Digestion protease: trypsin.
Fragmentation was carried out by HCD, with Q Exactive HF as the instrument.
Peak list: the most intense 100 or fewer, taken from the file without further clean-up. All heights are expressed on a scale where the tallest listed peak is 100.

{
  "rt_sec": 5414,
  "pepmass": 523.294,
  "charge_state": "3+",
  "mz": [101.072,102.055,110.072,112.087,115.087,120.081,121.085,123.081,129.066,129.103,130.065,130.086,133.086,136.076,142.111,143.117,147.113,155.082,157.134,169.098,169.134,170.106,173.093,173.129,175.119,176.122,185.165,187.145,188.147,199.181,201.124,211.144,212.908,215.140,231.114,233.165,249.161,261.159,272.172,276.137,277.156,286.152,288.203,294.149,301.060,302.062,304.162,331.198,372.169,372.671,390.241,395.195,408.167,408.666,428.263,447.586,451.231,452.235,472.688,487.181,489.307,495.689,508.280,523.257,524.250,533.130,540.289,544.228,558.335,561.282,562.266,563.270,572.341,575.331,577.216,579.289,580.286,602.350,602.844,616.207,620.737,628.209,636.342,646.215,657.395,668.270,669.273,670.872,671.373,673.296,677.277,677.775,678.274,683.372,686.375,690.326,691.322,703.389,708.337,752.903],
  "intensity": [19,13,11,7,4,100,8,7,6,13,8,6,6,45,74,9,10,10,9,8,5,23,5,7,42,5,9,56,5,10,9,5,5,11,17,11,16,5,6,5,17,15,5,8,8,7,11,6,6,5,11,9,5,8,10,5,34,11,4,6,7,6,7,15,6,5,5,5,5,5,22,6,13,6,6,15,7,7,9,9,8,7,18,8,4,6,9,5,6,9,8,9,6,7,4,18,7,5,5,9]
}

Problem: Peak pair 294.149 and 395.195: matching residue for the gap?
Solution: For a gap of 101.046, the match is threonine (T), with residue mass 101.048.

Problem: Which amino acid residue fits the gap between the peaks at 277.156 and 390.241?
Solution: Spacing 113.085 -> leucine or isoleucine (L/I), residue mass 113.084.

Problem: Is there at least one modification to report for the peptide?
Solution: Yes, modified as follows: oxidation on M13.

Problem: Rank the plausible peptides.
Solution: YLLVPAFQGALTM[Oxidation]K (confident, 99%)

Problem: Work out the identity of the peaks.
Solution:
m/z 147.113: y1+ +K
m/z 294.149: y2+ +M[Oxidation]
m/z 395.195: y3+ +T
m/z 508.280: y4+ +L
m/z 636.342: y6+ +GA
m/z 540.289: y10++
m/z 277.156: b2+ +YL
m/z 390.241: b3+ +L
m/z 489.307: b4+ +V
m/z 657.395: b6+ +PA
m/z 129.103: y1-H2O+
m/z 130.086: y1-NH3+
m/z 276.137: y2-H2O+
m/z 331.198: y3-CH4SO+
m/z 572.341: y6-CH4SO+
m/z 249.161: a2+
m/z 101.072: Imm-Q
m/z 120.081: Imm-F
m/z 136.076: Imm-Y
m/z 121.085: Imm-F iso1

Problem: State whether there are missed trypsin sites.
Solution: No.

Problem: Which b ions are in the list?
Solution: b2, b3, b4 and b6.

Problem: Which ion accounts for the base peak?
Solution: Assignment for m/z 120.081: Imm-F, i.e. the immonium ion of phenylalanine.